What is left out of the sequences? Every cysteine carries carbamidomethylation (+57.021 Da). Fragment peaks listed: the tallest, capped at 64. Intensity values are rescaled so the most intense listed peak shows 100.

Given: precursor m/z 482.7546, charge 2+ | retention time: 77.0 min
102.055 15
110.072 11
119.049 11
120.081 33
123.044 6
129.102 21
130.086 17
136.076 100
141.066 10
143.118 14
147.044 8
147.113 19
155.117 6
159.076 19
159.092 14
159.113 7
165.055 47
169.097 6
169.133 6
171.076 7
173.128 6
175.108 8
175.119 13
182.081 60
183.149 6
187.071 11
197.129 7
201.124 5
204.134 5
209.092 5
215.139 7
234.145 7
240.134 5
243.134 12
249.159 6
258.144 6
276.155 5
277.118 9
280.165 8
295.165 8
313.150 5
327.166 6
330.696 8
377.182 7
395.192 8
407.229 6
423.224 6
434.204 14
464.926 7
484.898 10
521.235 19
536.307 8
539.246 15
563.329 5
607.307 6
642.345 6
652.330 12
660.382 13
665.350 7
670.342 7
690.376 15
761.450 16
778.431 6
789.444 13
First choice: GELELFEK
Probability correct: 99%
Modified residues: none
Molecular formula: C44H69N9O15
Explained intensity: 21%
Bond coverage: 6 of 7
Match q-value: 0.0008
Precursor neutral mass: 963.495 Da
Residues the ladder does not order: G1-E2
Fragment annotation: {"147.113": "y1 +K", "276.155": "y2 +E", "423.224": "y3 +F", "536.307": "y4 +L", "665.350": "y5 +E", "778.431": "y6 +L", "187.071": "b2 +GE", "129.102": "y1-H2O", "130.086": "y1-NH3", "258.144": "y2-H2O", "159.076": "a2", "102.055": "imm E", "120.081": "imm F"}

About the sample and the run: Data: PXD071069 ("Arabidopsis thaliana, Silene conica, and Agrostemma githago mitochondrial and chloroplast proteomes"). Sample details: organism: Arabidopsis thaliana; strain: Col-0; material: purified chloroplasts from rosette leaves; time: about 9 weeks after sowing; medium: potting mix, short day (10 h light); extract: PreOmics iST lysis, S-trap tryptic digest. The protein sample was treated with trypsin for digestion. Mass spectrometer Q Exactive HF, fragmentation HCD.